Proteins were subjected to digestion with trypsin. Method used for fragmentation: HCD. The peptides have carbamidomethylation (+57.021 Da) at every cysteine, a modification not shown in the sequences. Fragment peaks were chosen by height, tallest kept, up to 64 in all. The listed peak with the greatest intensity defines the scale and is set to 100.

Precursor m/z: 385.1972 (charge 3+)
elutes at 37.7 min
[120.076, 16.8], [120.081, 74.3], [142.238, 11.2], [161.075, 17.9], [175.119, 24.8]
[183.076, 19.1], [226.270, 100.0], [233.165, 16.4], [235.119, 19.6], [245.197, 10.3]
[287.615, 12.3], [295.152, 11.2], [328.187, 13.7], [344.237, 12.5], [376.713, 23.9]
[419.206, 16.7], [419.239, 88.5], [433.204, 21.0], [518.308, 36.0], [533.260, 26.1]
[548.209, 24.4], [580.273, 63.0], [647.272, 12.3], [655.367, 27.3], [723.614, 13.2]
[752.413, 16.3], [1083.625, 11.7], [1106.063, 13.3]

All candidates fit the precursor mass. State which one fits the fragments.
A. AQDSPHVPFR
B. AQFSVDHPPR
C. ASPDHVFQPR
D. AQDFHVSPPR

A, that is, AQDSPHVPFR.

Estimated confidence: almost certain
Annotated peaks: 175.119 -> y1, 419.239 -> y3, 518.308 -> y4, 655.367 -> y5, 328.187 -> y5++, 752.413 -> y6, 376.713 -> y6++, 533.260 -> y9-NH3++, 183.076 -> b2-NH3, 235.119 -> int(PH), 120.081 -> imm(F)